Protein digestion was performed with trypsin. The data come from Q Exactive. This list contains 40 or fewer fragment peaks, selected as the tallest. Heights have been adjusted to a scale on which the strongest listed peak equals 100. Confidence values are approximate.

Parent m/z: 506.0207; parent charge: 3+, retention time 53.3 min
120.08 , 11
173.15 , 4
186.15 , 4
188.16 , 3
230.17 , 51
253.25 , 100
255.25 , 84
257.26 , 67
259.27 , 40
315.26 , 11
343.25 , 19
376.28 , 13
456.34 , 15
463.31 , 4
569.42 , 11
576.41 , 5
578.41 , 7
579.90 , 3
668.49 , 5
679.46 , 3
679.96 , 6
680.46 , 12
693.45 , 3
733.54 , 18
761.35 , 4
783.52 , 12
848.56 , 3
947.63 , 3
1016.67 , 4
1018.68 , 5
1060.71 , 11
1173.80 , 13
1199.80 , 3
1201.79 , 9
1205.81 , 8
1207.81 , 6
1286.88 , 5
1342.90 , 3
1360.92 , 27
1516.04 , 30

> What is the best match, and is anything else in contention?
(tmt)-LLLVDK(tmt)K(tmt) (prob. 99%)

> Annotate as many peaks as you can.
230.17 tag ion; 315.26 a1+; 343.25 b1+; 376.28 y1+; 456.34 b2+; 569.42 b3+; 668.49 b4+; 733.54 y2+; 783.52 b5+; 848.56 y3+; 947.63 y4+; 1060.71 y5+; 1173.80 y6+; 1516.04 precursor+

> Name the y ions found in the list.
y1, y2, y3, y4, y5 and y6.